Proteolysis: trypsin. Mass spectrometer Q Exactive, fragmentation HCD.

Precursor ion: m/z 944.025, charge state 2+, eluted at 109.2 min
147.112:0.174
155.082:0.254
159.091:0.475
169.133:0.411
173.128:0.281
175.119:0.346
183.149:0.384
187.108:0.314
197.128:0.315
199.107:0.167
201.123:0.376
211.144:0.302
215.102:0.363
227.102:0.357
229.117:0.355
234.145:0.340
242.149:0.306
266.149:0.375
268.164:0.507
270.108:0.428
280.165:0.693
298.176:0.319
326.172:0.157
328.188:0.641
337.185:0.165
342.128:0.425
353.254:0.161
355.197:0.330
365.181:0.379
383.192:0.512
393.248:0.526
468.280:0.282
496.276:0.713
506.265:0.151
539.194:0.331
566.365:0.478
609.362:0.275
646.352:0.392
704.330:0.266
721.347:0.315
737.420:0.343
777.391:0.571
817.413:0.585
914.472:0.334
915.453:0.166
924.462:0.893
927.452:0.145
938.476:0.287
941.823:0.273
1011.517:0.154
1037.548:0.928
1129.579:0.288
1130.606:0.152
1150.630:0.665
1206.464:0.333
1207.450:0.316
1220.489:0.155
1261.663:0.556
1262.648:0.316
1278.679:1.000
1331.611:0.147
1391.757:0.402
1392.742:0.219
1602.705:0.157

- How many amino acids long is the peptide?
  17 residues long.

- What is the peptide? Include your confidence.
  IDGPLLQILFMNNAISK 0.98

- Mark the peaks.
  147.112: y1, 201.123: a2, 229.117: b2, 234.145: y2, 268.164: internal-GPL, 270.108: internal-DGP, 355.197: a4, 365.181: b4-H2O, 383.192: b4, 468.280: a5, 496.276: b5, 609.362: b6, 646.352: y6, 737.420: b7, 777.391: y7, 924.462: y8, 1037.548: y9, 1150.630: y10, 1261.663: y11-NH3, 1278.679: y11, 1391.757: y12

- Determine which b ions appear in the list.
  b2, b4, b5, b6 and b7.

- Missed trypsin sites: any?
  There are none.